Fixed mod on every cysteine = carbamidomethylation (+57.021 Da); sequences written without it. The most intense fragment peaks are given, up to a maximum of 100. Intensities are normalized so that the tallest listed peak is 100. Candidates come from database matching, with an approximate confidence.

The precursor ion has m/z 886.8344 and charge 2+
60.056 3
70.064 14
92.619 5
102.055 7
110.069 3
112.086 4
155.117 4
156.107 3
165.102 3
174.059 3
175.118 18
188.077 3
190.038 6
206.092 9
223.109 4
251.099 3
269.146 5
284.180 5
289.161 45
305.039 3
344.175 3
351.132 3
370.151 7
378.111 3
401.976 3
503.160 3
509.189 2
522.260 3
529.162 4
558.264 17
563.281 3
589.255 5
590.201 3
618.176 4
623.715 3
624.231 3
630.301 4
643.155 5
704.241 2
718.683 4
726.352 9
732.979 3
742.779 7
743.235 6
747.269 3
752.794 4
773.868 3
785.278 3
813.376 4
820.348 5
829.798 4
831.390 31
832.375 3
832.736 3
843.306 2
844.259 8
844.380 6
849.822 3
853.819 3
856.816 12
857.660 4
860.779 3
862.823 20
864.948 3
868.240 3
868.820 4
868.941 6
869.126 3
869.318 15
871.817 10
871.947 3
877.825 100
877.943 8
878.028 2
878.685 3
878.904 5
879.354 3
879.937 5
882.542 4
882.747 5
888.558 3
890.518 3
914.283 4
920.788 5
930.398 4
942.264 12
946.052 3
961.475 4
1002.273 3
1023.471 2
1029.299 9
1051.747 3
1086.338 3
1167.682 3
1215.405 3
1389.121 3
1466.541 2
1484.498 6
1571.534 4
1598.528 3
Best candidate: SYFEMMDSSVPGDNR plus a calcium ion in place of two protons (+37.947 Da), site not determined (90%)
Protein: PHA granule-associated protein PhaP (phaP, I3R9Z2) | Position in protein: 64-78 | Measured neutral mass: 1771.654 Da
Interpreted peaks:
  175.12 y1 +R
  289.16 y2 +N
  558.26 y5 +PGD
  831.39 y8 +SSV
  843.31 y14++
  251.10 b2 +SY
  942.26 b7
  1029.30 b8 +S
  1215.41 b10 +SV
  1484.50 b13 +PGD
  1598.53 b14 +N
  726.35 y7-H2O
  813.38 y8-H2O
  223.11 a2
  877.83 prec-H2O++
  378.11 internal MMD
  70.06 imm P
  112.09 imm R-NH3

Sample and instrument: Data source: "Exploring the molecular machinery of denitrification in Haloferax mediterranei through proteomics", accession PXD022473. The sample originates from Haloferax mediterranei ATCC 33500. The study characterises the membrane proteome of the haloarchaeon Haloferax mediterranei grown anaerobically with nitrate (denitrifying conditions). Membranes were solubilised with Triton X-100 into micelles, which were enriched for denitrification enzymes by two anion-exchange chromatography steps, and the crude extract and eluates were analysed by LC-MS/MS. The sample: strain: R-4 (ATCC 33500); material: membrane fraction (detergent micelles); genotype: wild type; treatment: anaerobic with 50 mM nitrate (denitrifying); time: 6 days anaerobic incubation; medium: 20% salt water with 0.5% yeast extract; extract: Triton X-100 solubilised membrane proteins; method: reversed-phase peptide LC, positive ESI QTOF, Auto MS/MS. Cleavage enzyme: trypsin. How were the ions fragmented? By CID.